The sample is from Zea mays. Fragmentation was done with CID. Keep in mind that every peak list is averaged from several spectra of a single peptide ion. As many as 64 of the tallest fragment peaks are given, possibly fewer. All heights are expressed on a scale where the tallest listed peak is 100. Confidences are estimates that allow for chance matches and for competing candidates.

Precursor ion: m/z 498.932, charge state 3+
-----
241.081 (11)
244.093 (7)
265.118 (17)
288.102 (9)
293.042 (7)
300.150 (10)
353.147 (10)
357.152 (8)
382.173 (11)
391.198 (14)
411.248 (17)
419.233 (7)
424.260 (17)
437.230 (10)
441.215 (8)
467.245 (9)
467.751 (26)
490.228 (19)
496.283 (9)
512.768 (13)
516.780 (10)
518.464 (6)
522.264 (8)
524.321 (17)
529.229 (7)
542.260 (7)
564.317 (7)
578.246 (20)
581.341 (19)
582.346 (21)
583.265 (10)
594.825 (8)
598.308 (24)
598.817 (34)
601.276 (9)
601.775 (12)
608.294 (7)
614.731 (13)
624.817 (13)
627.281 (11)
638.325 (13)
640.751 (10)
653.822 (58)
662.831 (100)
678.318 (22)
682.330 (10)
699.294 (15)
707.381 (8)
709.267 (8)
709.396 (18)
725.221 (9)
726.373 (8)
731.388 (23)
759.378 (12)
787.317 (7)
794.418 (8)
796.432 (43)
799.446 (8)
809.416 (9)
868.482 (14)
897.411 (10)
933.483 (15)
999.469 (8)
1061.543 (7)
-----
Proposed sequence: GLEYVHSQGIVHR
Probability correct: 99%
Other candidates: none
PTMs: none
Formula: C66H103N21O19
Bond coverage: 8 of 12
Residues the ladder does not order: G1-L2, I10-R13
Interpreted peaks:
-----
241.081 (11) (unknown)
244.093 (7) (unknown)
265.118 (17) (unknown)
288.102 (9) (unknown)
293.042 (7) (unknown)
300.150 (10) (b3)
353.147 (10) (int(HSQ))
357.152 (8) (unknown)
382.173 (11) (unknown)
391.198 (14) (unknown)
411.248 (17) (unknown)
419.233 (7) (unknown)
424.260 (17) (unknown)
437.230 (10) (unknown)
441.215 (8) (unknown)
467.245 (9) (y8²⁺)
467.751 (26) (unknown)
490.228 (19) (unknown)
496.283 (9) (unknown)
512.768 (13) (unknown)
516.780 (10) (y9²⁺)
518.464 (6) (unknown)
522.264 (8) (unknown)
524.321 (17) (y4)
529.229 (7) (int(EYVH))
542.260 (7) (unknown)
564.317 (7) (y5-NH3)
578.246 (20) (unknown)
581.341 (19) (y5)
582.346 (21) (unknown)
583.265 (10) (unknown)
594.825 (8) (unknown)
598.308 (24) (y10²⁺)
598.817 (34) (y10²⁺ 13C)
601.276 (9) (unknown)
601.775 (12) (unknown)
608.294 (7) (unknown)
614.731 (13) (unknown)
624.817 (13) (unknown)
627.281 (11) (unknown)
638.325 (13) (unknown)
640.751 (10) (unknown)
653.822 (58) (y11-H2O²⁺)
662.831 (100) (y11²⁺)
678.318 (22) (unknown)
682.330 (10) (unknown)
699.294 (15) (unknown)
707.381 (8) (unknown)
709.267 (8) (unknown)
709.396 (18) (y6)
725.221 (9) (unknown)
726.373 (8) (unknown)
731.388 (23) (unknown)
759.378 (12) (unknown)
787.317 (7) (unknown)
794.418 (8) (unknown)
796.432 (43) (y7)
799.446 (8) (unknown)
809.416 (9) (unknown)
868.482 (14) (unknown)
897.411 (10) (unknown)
933.483 (15) (y8)
999.469 (8) (unknown)
1061.543 (7) (unknown)
-----